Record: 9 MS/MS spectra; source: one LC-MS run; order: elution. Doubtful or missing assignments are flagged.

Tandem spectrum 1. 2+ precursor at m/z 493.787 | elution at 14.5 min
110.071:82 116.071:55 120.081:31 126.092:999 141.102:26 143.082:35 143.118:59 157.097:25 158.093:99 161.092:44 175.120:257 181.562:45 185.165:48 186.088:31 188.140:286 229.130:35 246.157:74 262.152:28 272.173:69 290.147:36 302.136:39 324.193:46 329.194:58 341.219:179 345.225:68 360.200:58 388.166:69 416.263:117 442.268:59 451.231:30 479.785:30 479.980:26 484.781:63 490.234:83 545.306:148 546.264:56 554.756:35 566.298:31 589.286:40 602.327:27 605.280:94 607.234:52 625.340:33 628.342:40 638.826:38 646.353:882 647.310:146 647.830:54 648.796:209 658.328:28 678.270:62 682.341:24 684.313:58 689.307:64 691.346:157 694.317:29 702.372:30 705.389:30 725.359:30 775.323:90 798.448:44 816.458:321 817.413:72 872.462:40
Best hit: K(ac)K(ac)TEAVAR, probability 0.90
Modifications: acetylation on K1 and acetylation on K2; Elemental formula: C42H75N13O14; Bonds covered: 7 of 7; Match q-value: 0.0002; From protein: Transcription regulatory protein SNF2 (SNF2, P22082); Observed mass: 985.559 Da
What each peak is: 126.092: immonium K(ac)-NH3, 143.118: a(1), 158.093: y(1)-NH3, 175.120: y(1), 229.130: y(2)-NH3, 246.157: y(2), 302.136: int(TEA), 324.193: b(2)-NH3, 341.219: b(2), 345.225: y(3), 416.263: y(4), 442.268: b(3), 484.781: prec-H2O^2+, 545.306: y(5), 628.342: y(6)-H2O, 646.353: y(6), 798.448: y(7)-H2O, 816.458: y(7)

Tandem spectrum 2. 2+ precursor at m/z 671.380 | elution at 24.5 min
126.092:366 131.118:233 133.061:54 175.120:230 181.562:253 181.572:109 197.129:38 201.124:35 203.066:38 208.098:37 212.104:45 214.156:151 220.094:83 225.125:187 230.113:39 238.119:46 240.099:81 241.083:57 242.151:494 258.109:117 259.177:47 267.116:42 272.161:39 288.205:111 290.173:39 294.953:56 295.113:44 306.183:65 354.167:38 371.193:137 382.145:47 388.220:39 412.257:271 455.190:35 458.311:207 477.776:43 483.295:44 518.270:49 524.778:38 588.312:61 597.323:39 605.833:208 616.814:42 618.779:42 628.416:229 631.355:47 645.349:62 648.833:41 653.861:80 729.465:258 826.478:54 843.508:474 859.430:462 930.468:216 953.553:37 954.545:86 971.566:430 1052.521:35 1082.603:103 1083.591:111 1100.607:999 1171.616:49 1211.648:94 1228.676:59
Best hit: LQEQNTK(ac)K(ac)LR, probability 0.90
Modifications: acetylation on K7 and acetylation on K8; Elemental formula: C57H100N18O19; Bonds covered: 9 of 9; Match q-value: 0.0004; From protein: Transcription factor MBP1 (MBP1, P39678); Observed mass: 1340.745 Da
What each peak is: 126.092: immonium K(ac)-NH3, 175.120: y(1), 214.156: a(2), 225.125: b(2)-NH3, 230.113: int(QE-CO), 240.099: int(QE-H2O), 242.151: b(2), 258.109: int(QE), 272.161: int(TK(ac)), 288.205: y(2), 354.167: b(3)-NH3, 371.193: b(3), 458.311: y(3), 477.776: y(7)-NH3^2+, 605.833: y(9)-H2O^2+, 628.416: y(4), 729.465: y(5), 826.478: y(6)-NH3, 843.508: y(6), 953.553: y(7)-H2O, 954.545: y(7)-NH3, 971.566: y(7), 1082.603: y(8)-H2O, 1083.591: y(8)-NH3, 1100.607: y(8), 1211.648: y(9)-NH3, 1228.676: y(9)

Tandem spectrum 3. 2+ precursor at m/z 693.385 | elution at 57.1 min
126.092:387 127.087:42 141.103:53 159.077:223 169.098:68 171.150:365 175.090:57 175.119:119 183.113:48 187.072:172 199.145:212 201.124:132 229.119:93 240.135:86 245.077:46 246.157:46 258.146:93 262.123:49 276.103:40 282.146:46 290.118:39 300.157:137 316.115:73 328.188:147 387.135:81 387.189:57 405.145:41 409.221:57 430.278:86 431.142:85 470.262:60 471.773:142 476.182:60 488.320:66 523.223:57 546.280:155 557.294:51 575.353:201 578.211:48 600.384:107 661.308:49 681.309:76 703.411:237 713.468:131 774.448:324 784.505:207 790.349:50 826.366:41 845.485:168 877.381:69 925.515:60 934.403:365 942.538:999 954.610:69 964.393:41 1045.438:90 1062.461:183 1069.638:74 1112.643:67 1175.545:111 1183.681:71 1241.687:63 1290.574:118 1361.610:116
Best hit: AMNDK(ac)ALK(ac)ALAR, probability 0.40
Observed mass: 1384.755 Da
What each peak is: 126.092: immonium K(ac)-NH3, 175.090: a(2), 175.119: y(1), 246.157: y(2), 430.278: y(4), 600.384: y(5), 713.468: y(6), 784.505: y(7), 954.610: y(8), 1069.638: y(9), 1183.681: y(10)

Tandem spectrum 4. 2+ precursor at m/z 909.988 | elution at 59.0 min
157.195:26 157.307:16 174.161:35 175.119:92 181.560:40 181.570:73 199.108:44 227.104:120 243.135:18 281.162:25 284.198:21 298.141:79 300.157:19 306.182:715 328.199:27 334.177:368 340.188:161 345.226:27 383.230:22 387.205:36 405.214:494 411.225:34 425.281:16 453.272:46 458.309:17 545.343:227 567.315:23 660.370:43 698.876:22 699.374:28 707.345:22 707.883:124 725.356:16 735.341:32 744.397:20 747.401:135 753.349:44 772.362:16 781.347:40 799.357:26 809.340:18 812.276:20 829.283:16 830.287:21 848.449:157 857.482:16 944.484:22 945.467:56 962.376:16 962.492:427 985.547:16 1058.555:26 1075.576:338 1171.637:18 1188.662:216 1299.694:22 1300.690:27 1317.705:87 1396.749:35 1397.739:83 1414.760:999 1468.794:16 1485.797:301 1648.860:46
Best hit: K(ac)YAPELLNTSDSLK(ac)R, probability 0.90
Modifications: acetylation on K1 and acetylation on K14; Elemental formula: C80H131N21O27; Bonds covered: 14 of 14; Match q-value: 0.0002; From protein: DNA replication licensing factor MCM6 (MCM6, P53091); Observed mass: 1817.961 Da
What each peak is: 175.119: y(1), 199.108: int(PE-CO), 227.104: int(PE), 243.135: int(EL), 284.198: int(LK(ac)), 298.141: int(APE), 306.182: a(2), 328.199: y(2)-NH3, 334.177: b(2), 340.188: int(PEL), 345.226: y(2), 387.205: b(3)-H2O, 405.214: b(3), 411.225: int(APEL), 453.272: int(PELL), 458.309: y(3), 545.343: y(4), 567.315: int(PELLN), 660.370: y(5), 698.876: y(12)-H2O^2+, 699.374: y(12)-NH3^2+, 707.883: y(12)^2+, 744.397: b(6), 747.401: y(6), 848.449: y(7), 857.482: b(7), 944.484: y(8)-H2O, 945.467: y(8)-NH3, 962.492: y(8), 1058.555: y(9)-NH3, 1075.576: y(9), 1171.637: y(10)-NH3, 1188.662: y(10), 1299.694: y(11)-H2O, 1300.690: y(11)-NH3, 1317.705: y(11), 1396.749: y(12)-H2O, 1397.739: y(12)-NH3, 1414.760: y(12), 1485.797: y(13), 1648.860: y(14)

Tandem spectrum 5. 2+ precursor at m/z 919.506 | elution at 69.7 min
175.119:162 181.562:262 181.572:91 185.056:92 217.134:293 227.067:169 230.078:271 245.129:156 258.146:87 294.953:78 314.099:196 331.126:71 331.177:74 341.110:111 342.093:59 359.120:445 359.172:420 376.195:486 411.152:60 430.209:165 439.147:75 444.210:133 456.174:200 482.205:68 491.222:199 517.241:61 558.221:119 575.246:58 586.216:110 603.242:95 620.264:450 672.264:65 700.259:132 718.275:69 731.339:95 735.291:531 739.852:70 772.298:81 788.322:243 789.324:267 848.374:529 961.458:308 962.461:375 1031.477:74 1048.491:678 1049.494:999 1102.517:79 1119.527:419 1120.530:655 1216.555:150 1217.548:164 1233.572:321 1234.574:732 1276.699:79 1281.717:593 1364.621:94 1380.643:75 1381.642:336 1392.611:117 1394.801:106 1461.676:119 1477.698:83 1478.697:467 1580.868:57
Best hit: K(ac)SGELPLQEK(ac)ENLLR, probability 0.35
Observed mass: 1836.997 Da
What each peak is: 175.119: y(1), 258.146: b(2), 444.210: b(4), 1281.717: y(10), 1394.801: y(11), 1580.868: y(13)

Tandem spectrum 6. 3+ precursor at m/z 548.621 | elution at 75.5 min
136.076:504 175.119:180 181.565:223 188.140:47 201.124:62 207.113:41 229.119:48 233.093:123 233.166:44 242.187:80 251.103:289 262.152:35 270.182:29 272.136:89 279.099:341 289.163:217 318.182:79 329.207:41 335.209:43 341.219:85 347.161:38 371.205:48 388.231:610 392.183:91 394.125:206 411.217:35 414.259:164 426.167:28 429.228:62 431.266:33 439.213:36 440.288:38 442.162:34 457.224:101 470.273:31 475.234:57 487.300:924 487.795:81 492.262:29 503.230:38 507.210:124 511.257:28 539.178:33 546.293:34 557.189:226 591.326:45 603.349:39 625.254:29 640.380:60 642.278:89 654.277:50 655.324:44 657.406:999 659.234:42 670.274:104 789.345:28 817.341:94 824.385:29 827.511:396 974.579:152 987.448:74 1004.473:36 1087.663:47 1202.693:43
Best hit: YDYDLFK(ac)K(ac)VVNR, probability 0.90
Modifications: acetylation on K7 and acetylation on K8; Elemental formula: C77H114N18O22; Bonds covered: 10 of 11; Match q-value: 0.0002; From protein: Heat shock protein 104 (HSP104, P31539); Observed mass: 1642.841 Da
What each peak is: 136.076: immonium Y, 175.119: y(1), 201.124: int(DL-CO), 229.119: int(DL), 242.187: int(K(ac)V-CO), 251.103: a(2), 270.182: int(K(ac)V), 272.136: y(2)-NH3, 279.099: b(2), 289.163: y(2), 318.182: int(FK(ac)), 329.207: y(5)^2+, 341.219: int(K(ac)K(ac)), 371.205: y(3)-NH3, 388.231: y(3), 392.183: int(YDL), 394.125: int(DYD), 414.259: y(6)^2+, 431.266: int(LFK(ac)), 440.288: int(K(ac)K(ac)V), 442.162: b(3), 470.273: y(4)-NH3, 487.300: y(4), 487.795: y(7)^2+, 507.210: int(DYDL), 539.178: b(4)-H2O, 546.293: int(DLFK(ac)), 557.189: b(4), 640.380: y(5)-NH3, 642.278: a(5), 657.406: y(5), 670.274: b(5), 789.345: a(6), 817.341: b(6), 827.511: y(6), 974.579: y(7), 987.448: b(7), 1087.663: y(8), 1202.693: y(9)

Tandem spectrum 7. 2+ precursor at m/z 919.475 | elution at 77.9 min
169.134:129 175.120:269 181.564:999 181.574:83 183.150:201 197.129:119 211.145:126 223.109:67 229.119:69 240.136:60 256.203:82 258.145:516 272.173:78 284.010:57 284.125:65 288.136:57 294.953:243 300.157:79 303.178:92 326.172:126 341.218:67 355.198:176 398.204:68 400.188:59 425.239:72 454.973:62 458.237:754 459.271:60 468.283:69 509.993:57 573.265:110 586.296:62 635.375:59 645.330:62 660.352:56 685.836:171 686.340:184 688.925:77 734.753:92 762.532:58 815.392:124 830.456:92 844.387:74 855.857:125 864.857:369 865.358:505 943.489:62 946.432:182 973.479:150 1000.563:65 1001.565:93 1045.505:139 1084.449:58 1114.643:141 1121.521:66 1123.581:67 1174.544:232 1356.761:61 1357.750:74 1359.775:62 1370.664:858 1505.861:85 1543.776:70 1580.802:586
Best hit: SK(ac)PLPVEVMELDPADR, probability 0.99
Modifications: acetylation on K2; Elemental formula: C80H132N20O27S; Bonds covered: 10 of 15; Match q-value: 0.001; From protein: Importin beta SMX1 (SXM1, Q04175); Observed mass: 1836.935 Da
What each peak is: 169.134: int(PV-CO), 175.120: y(1), 183.150: int(PL-CO), 197.129: int(PV), 211.145: int(PL), 229.119: int(VE), 240.136: b(2)-H2O, 258.145: b(2), 284.125: int(DPA), 326.172: int(PVE), 355.198: b(3), 425.239: int(PVEV), 458.237: y(4), 468.283: b(4), 573.265: y(5), 635.375: int(PLPVEV), 685.836: y(12)^2+, 686.340: y(12)^2+ isotope, 815.392: y(7), 946.432: y(8), 1045.505: y(9), 1174.544: y(10), 1370.664: y(12), 1580.802: y(14)

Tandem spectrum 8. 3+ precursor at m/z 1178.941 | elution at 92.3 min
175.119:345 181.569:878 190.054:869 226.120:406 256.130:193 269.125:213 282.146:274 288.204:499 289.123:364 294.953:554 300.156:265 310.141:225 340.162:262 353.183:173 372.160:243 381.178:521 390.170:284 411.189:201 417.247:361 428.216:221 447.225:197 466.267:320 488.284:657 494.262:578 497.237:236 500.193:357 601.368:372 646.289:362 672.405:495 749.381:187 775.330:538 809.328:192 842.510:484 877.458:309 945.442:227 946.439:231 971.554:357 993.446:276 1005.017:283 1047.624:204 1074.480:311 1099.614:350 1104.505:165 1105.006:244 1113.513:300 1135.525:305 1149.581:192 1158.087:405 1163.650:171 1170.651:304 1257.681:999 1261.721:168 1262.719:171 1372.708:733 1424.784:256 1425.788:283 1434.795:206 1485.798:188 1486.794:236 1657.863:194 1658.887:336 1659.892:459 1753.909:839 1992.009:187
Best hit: TLQK(ac)FK(ac)EFDPQTTNNPHYVDSILVFEALR, probability 0.35
Observed mass: 3533.801 Da
What each peak is: 175.119: y(1), 288.204: y(2), 488.284: y(4), 1047.624: y(9), 1261.721: y(11), 1262.719: y(11) isotope, 1424.784: y(12), 1425.788: y(12) isotope, 1658.887: y(14), 1659.892: y(14) isotope

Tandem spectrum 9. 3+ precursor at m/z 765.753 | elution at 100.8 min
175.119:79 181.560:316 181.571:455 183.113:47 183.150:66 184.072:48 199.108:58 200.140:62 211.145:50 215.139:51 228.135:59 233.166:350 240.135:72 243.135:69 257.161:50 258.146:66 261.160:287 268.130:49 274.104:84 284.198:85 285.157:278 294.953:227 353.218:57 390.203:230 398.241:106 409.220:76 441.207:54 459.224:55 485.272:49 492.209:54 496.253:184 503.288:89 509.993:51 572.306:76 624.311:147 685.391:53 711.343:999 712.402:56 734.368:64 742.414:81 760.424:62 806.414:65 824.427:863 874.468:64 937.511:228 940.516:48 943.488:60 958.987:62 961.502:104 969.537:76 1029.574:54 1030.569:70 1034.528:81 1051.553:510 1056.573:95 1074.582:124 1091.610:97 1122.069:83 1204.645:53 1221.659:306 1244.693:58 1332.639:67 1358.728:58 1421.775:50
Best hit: FLELSK(ac)NSIK(ac)NLLSQSFSR, probability 0.90
Modifications: acetylation on K6 and acetylation on K10; Elemental formula: C103H167N27O32; Bonds covered: 15 of 18; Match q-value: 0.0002; From protein: 5-oxoprolinase (OXP1, P28273); Observed mass: 2294.237 Da
What each peak is: 175.119: y(1), 200.140: int(NL-CO), 215.139: int(LE-CO), 228.135: int(NL), 233.166: a(2), 240.135: int(SK(ac)-H2O), 243.135: int(LE), 257.161: int(K(ac)N-CO), 258.146: int(SK(ac)), 261.160: b(2), 284.198: int(IK(ac)), 285.157: int(K(ac)N), 390.203: b(3), 398.241: int(IK(ac)N), 409.220: y(3), 459.224: int(SK(ac)NS), 485.272: b(4)-H2O, 496.253: y(4), 503.288: b(4), 572.306: b(5)-H2O, 624.311: y(5), 711.343: y(6), 742.414: b(6)-H2O, 760.424: b(6), 806.414: y(7)-H2O, 824.427: y(7), 874.468: b(7), 937.511: y(8), 943.488: b(8)-H2O, 961.502: b(8), 1034.528: y(9)-NH3, 1051.553: y(9), 1056.573: b(9)-H2O, 1074.582: b(9), 1221.659: y(10), 1244.693: b(10), 1358.728: b(11), 1421.775: y(12)

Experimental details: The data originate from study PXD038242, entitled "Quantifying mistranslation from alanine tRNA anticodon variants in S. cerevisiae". The sample comes from Saccharomyces cerevisiae. Sample conditions: material: cells; medium: medium lacking leucine and uracil. The peptides come from proteins digested with trypsin. For these measurements the instrument was Orbitrap Eclipse and fragmentation was done by HCD.